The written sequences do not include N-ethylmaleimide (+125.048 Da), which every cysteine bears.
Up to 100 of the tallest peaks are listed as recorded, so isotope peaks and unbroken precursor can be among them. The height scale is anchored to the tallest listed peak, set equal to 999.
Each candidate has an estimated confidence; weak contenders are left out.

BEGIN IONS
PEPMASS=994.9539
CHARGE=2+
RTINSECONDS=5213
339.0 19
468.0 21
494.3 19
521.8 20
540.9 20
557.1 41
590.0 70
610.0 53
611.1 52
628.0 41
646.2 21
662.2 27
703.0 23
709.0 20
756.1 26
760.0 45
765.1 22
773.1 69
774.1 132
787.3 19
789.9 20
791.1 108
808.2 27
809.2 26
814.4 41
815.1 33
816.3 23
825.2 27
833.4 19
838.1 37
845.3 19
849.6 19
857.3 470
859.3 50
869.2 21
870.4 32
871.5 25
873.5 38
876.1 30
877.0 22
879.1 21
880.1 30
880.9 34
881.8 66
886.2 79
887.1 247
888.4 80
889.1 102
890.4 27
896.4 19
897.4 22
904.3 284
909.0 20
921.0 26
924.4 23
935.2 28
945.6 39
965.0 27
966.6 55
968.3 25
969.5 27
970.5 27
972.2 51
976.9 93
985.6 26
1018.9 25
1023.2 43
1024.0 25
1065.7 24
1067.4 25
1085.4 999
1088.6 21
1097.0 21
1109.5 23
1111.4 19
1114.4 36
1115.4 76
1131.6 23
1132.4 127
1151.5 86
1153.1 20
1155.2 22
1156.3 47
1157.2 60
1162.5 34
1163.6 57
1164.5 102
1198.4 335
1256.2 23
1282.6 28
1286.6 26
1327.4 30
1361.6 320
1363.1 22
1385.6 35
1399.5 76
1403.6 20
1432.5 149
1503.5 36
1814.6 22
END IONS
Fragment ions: [(590.0, "y6"), (857.3, "y9 +PGL"), (1085.4, "y10 +C"), (1198.4, "y11 +I"), (1361.6, "y12 +Y"), (1432.5, "y13 +A"), (1503.5, "y14 +A"), (557.1, "b5"), (791.1, "b7 +AY"), (904.3, "b8 +I"), (1132.4, "b9 +C"), (1286.6, "b11 +PG"), (1399.5, "b12 +L"), (1067.4, "y10-H2O"), (339.0, "b3-H2O"), (468.0, "b4-H2O"), (774.1, "b7-NH3"), (887.1, "b8-NH3"), (1114.4, "b9-H2O"), (1115.4, "b9-NH3")]
Call: ELNEAAYICPGLGDAGDR (0.99)
Molecular formula: C84H129N23O31S; Monoisotopic mass: 1987.8946 Da; Cleavages seen: 8 of 17; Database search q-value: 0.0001; Precursor neutral mass: 1987.893 Da; Order taken from the database: E1-E4, P10-G11, G13-R18

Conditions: The protease used was trypsin. Instrument and fragmentation method: Orbitrap Fusion Lumos, CID. Fragment masses are of low resolution, good to about 0.5 m/z.